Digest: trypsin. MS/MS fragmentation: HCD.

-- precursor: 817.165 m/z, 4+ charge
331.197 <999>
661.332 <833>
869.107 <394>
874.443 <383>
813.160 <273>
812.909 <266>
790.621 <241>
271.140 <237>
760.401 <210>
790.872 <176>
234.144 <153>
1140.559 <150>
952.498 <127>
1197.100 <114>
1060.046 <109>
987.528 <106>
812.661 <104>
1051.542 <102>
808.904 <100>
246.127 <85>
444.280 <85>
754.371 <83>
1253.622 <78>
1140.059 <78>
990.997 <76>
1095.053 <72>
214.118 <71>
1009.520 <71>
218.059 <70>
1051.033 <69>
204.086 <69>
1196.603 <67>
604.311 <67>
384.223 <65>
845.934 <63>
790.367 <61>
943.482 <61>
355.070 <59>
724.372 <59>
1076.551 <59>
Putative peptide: AAQLGFKTVC[+57.0215]IEKNETLGGTC[+57.0215]LNVGC[+57.0215]IPSK, very likely, 90%
Calculated mass: 3264.6305 Da
Share of listed intensity explained: 82%
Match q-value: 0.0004
Order not shown by the fragments: A1-Q3, G5-C10, I11-L17, S29-K30
Marked peaks: 234.144: y2+ | 331.197: y3+ | 444.280: y4+ | 604.311: y5+ | 661.332: y6+ | 760.401: y7+ | 874.443: y8+ | 987.528: y9+ | 271.140: b3+ | 384.223: b4+ | 1076.551: b10+ | 952.498: b17++ | 1009.520: b19++ | 1060.046: b20++ | 1140.059: b21++ | 1196.603: b22++ | 1253.622: b23++ | 869.107: b24+++ | 1051.033: b20-H2O++ | 812.661: precursor-H2O++++ | 812.909: precursor-NH3++++ | 214.118: int. NV | 218.059: int. GC[+57.0215] | 813.160: precursor-NH3++++ M+1 | 1051.542: b20-H2O++ M+1 | 1140.559: b21++ M+1 | 1197.100: b22++ M+1